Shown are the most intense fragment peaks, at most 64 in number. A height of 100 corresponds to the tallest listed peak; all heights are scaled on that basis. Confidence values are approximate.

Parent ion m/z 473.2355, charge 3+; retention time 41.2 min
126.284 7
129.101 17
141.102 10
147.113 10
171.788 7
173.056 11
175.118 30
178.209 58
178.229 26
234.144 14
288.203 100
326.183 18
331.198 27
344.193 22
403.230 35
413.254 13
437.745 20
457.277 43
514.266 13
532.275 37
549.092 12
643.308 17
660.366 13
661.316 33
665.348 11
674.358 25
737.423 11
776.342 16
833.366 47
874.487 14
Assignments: 288.203 is y(2) | 833.366 is y(7) | 457.277 is b(3) | 532.275 is y(4) | 403.230 is y(3) | 661.316 is y(5) | 175.118 is y(1) | 344.193 is b(2) | 326.183 is b(2)-H2O | 643.308 is y(5)-H2O | 776.342 is y(6) | 514.266 is y(4)-H2O | 173.056 is int. GD
Interpretation: K[+114.0429]TIQGDEEDLR [0.99]
Modified residues: a diglycine remnant of ubiquitin on K1
Molecular formula: C57H96N18O24
Precursor error: +0.1 ppm
Intensity explained: 59%
Bonds covered: 9 of 10
From protein: Alpha-soluble NSF attachment protein (NAPA, P54920)
Protein positions: 285-295
Residues the ladder does not order: K1-T2

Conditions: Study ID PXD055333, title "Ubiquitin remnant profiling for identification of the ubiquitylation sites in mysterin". Organism of origin: Homo sapiens. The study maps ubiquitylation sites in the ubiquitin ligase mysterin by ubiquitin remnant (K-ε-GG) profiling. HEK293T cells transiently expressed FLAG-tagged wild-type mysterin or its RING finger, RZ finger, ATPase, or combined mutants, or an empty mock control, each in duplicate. Experimental condition: strain: HEK293T; material: cells; genotype: mysterin RZ finger mutant (H4509A) overexpression; extract: K-ε-GG ubiquitin remnant peptide enrichment. The enzyme used for digestion was trypsin. Instrument: Orbitrap Fusion Lumos; fragmentation: HCD.